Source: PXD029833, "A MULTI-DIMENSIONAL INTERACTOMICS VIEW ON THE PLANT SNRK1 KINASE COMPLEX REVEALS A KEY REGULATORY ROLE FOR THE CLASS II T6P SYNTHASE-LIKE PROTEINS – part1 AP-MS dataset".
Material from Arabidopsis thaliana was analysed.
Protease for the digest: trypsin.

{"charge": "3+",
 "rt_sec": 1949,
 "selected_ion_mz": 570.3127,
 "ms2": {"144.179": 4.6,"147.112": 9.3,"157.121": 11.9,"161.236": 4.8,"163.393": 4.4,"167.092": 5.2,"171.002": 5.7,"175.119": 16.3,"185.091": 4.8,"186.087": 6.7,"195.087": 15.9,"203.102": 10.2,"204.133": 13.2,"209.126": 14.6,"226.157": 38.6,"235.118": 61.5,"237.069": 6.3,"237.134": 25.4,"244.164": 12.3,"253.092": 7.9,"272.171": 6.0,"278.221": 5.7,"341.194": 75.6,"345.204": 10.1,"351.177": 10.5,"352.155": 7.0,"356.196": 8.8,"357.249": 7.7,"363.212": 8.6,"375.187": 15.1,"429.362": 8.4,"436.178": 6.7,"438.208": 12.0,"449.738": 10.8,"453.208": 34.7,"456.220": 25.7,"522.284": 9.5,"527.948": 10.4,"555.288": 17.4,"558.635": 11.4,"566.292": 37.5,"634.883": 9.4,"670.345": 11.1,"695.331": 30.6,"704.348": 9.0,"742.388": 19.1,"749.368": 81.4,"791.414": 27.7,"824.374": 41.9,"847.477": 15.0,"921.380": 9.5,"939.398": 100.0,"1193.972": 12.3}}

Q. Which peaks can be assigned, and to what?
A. 147.11 y1 +K | 204.13 y2 +G | 341.19 y3 +H | 456.22 y4 +D | 555.29 y5 +V | 749.37 y7 +GH | 375.19 y7(2+) | 742.39 y14(2+) | 226.16 b2 +KP | 363.21 b3 +H | 345.20 b6(2+) +VNI | 847.48 b8 +GT | 438.21 y4-18 | 209.13 b2-17 | 351.18 internal-HVN

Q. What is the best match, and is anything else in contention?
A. KPHVNIGTIGHVDHGK - 99%

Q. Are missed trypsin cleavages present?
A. No site was missed.

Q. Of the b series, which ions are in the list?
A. b2, b3, b6 and b8.

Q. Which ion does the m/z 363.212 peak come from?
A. The annotation at m/z 363.212 is b3, which stands for the first 3 residues (KPH), charge 1+.